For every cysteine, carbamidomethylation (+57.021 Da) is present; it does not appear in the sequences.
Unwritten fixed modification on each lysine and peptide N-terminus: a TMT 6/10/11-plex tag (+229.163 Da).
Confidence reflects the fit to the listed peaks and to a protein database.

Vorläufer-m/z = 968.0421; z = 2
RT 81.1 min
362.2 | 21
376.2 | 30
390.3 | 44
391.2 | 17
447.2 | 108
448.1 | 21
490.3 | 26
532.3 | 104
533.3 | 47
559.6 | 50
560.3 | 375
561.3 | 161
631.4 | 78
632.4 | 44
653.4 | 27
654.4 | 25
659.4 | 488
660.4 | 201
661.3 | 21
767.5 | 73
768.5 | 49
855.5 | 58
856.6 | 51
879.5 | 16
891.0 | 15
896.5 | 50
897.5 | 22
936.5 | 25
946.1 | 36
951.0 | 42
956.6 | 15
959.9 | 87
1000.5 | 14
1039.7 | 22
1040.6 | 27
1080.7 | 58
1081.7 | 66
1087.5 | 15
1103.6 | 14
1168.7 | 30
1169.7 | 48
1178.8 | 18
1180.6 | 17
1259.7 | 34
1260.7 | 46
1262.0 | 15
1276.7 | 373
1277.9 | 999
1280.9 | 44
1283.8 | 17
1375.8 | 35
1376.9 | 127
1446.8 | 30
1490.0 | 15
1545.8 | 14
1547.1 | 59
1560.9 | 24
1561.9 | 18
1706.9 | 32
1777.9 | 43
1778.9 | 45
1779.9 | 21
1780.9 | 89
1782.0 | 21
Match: CGLVPVLAENYNK
P(correct): 99%
Modifications: only the fixed ones
Monoisotopic mass: 1934.0701 Da
Error: -0.2 ppm
Explained intensity: 52%
Protein match: Serotransferrin (TF, P02787)
Protein's organism: Homo sapiens
Neutral mass: 1934.070 Da
Residues the ladder does not order: P5-V6, L7-A8
Explained peaks: y_1 (376.2), y_2 (490.3), y_3 (653.4), y_4 (767.5), y_5 (896.5), y_7 (1080.7), y_9 (1276.7), y_10 (1375.8), b_1 (390.3), b_2 (447.2), b_3 (560.3), b_4 (659.4), b_6 (855.5), b_8 (1039.7), b_9 (1168.7), y_5-NH3 (879.5), y_9-NH3 (1259.7), a_1 (362.2), a_3 (532.3), a_4 (631.4), prec-NH3++ (959.9), b_2 M+1 (448.1), b_3 M+1 (561.3), b_4 M+1 (660.4), y_5 M+1 (897.5)

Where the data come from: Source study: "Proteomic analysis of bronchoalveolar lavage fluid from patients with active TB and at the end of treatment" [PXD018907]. The sample originates from Homo sapiens. The sample: material: bronchoalveolar lavage fluid supernatant; mixed groups: active TB pretreatment and end of treatment in one TMT set; extract: albumin and IgG depleted, C18 StageTip fractionated peptides; fraction: fraction 8. Proteolytic enzyme: trypsin. Run on Orbitrap Fusion Lumos, fragmented with CID. MS2 resolution: low (0.5 m/z tolerance).